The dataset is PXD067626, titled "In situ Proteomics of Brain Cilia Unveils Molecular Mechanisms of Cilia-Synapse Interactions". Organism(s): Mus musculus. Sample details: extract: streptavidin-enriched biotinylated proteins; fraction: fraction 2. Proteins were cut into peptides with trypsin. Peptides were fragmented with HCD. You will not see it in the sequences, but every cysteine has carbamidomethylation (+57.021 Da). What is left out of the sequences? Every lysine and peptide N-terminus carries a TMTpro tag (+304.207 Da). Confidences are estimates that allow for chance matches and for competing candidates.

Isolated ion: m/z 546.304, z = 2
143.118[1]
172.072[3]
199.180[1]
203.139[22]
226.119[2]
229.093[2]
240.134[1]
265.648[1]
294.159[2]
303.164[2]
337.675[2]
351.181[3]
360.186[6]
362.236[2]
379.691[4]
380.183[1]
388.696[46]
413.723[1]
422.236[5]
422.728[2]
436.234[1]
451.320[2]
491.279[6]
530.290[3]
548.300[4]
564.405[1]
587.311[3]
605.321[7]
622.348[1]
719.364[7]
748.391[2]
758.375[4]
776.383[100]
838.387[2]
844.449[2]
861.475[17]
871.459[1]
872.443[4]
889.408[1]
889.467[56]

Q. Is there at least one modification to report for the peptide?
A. No, none.

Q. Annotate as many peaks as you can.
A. 203.139 -> y2 +LA, 362.236 -> b1 +G, 491.279 -> b2 +E, 548.300 -> b3 +G, 605.321 -> b4 +G, 719.364 -> b5 +N, 776.383 -> b6 +G, 889.467 -> b7 +L, 530.290 -> b3-H2O, 587.311 -> b4-H2O, 758.375 -> b6-H2O, 871.459 -> b7-H2O, 872.443 -> b7-NH3, 748.391 -> a6, 861.475 -> a7, 172.072 -> int. GN, 229.093 -> int. GGN

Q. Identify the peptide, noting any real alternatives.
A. GEGGNGLLA (confidence 0.99)

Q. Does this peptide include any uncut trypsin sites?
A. None.

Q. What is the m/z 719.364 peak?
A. That peak, m/z 719.364, is b5: the first 5 residues (GEGGN), charge 1+.